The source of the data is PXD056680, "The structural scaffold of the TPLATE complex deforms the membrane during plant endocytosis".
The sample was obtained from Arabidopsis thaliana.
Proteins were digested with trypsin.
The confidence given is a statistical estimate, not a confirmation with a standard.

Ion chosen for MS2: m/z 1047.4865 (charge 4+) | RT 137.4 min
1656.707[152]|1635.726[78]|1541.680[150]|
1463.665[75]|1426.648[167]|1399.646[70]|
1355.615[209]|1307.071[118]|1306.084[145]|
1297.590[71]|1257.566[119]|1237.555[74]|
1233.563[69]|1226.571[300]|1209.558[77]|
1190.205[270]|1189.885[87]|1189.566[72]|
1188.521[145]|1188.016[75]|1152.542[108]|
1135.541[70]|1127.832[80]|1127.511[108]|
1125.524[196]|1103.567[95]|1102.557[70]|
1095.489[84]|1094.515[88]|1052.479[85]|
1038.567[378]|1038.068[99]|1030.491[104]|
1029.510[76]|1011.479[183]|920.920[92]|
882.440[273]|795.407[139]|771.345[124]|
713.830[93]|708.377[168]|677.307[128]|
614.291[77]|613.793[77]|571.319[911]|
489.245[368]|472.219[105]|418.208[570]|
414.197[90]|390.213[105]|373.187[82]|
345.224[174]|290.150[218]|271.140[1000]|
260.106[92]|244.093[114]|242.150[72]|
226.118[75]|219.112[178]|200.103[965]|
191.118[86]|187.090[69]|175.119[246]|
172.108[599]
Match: [+57.0215]-AAAFAMGLQDIDESVHVNAFSDALDDAETNESSHPEGIR
How sure: low, 40%
Competing matches: other - low, 60%
Observed mass: 4185.917 Da
Ions assigned:
1656.707[152] (y15)|1635.726[78] (?)|1541.680[150] (y14)|
1463.665[75] (y27^2)|1426.648[167] (y13)|1399.646[70] (?)|
1355.615[209] (y12)|1307.071[118] (?)|1306.084[145] (y24^2)|
1297.590[71] (?)|1257.566[119] (?)|1237.555[74] (y23^2)|
1233.563[69] (y34^3)|1226.571[300] (y11)|1209.558[77] (b23^2)|
1190.205[270] (?)|1189.885[87] (y33^3)|1189.566[72] (?)|
1188.521[145] (y22^2 isotope)|1188.016[75] (y22^2)|1152.542[108] (?)|
1135.541[70] (?)|1127.832[80] (?)|1127.511[108] (?)|
1125.524[196] (y10)|1103.567[95] (?)|1102.557[70] (?)|
1095.489[84] (y20^2)|1094.515[88] (?)|1052.479[85] (?)|
1038.567[378] (?)|1038.068[99] (?)|1030.491[104] (?)|
1029.510[76] (?)|1011.479[183] (y9)|920.920[92] (y17^2)|
882.440[273] (y8)|795.407[139] (y7)|771.345[124] (y14^2)|
713.830[93] (y13^2)|708.377[168] (y6)|677.307[128] (b7)|
614.291[77] (y11^2 isotope)|613.793[77] (y11^2)|571.319[911] (y5)|
489.245[368] (b5)|472.219[105] (?)|418.208[570] (b4)|
414.197[90] (int. GLQD)|390.213[105] (a4)|373.187[82] (int. AMGL)|
345.224[174] (y3)|290.150[218] (int. AAF)|271.140[1000] (b3)|
260.106[92] (int. AMG)|244.093[114] (int. QD)|242.150[72] (int. LQ)|
226.118[75] (?)|219.112[178] (int. AF)|200.103[965] (b2)|
191.118[86] (int. AF-CO)|187.090[69] (?)|175.119[246] (y1)|
172.108[599] (a2)